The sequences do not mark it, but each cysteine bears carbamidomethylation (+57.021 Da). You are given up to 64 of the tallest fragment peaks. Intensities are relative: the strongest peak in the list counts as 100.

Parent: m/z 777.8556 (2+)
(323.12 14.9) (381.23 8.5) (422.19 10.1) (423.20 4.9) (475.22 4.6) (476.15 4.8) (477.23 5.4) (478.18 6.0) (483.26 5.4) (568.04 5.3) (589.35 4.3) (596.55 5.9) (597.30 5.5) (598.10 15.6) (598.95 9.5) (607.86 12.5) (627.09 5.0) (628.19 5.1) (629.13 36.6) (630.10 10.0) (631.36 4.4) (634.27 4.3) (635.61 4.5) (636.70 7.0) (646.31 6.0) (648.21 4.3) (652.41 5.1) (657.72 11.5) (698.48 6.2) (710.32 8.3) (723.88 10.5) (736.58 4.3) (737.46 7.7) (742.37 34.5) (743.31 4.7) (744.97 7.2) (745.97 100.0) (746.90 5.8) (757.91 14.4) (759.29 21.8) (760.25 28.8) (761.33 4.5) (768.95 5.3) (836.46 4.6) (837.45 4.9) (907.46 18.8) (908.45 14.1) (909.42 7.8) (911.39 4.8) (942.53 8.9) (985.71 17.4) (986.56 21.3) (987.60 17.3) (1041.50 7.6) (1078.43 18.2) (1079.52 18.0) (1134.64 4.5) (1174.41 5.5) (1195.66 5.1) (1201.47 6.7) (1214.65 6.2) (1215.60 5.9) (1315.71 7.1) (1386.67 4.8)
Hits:
#1 APAGGCGSAQAM(+15.99)VSFK, 90%
Precursor error: -0.0 ppm
Intensity explained: 13%
Bond coverage: 7 of 15
From protein: Uncharacterized protein (CHLRE_07g321400v5, A0A2K3DJ22)
Location: 1041-1056
Stretches of unproven order: G7-Q10, A11-V13, S14-K16
Peaks accounted for: y3 (381.23); y6 (698.48); y15^2 (742.37); parent-H2O^2 (768.95); b11-NH3 (911.39); y10 (1041.50); b13 (1174.41); y11 (1201.47); y13 (1315.71); y14 (1386.67)

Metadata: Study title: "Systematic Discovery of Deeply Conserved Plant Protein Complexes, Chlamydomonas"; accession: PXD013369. Species of origin: Chlamydomonas reinhardtii. Experimental condition: run type: fraction series; strain: UTEX 2337 (cell wall-less); material: whole cells; extract: nuclear extract (CelLytic PN kit); method: size exclusion fractionation (BioSep-SEC-s4000), Orbitrap Fusion; fraction: 14. Peptides were produced with trypsin as the protease. MS2 resolution: low (0.5 m/z tolerance).